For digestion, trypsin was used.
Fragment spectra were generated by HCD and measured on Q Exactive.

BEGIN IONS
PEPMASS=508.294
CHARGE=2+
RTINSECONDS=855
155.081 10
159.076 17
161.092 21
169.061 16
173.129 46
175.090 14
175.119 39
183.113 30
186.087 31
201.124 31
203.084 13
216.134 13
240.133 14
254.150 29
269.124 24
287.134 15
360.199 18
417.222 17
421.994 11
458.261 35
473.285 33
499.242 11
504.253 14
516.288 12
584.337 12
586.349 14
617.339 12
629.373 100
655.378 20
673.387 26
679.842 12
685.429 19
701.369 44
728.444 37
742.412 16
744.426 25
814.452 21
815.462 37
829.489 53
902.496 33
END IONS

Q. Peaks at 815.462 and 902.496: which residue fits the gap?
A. The gap is 87.034, which matches serine (S), residue mass 87.032.

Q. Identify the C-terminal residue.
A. The residue is alanine (A).

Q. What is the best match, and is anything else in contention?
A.
- LSAASKPSIAA - confident, 99%

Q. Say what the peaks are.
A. y2 at 161.092 | a2 at 173.129 | b2-H2O at 183.113 | b2 at 201.124 | b3-H2O at 254.150 | y5 at 458.261 | b7 at 655.378 | y7 at 673.387 | b8 at 742.412 | y8 at 744.426 | y9 at 815.462 | y10 at 902.496

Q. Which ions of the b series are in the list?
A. b2, b7 and b8.

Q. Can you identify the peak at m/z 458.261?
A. That's y5 at m/z 458.261, in other words the last 5 residues (PSIAA), charge 1+.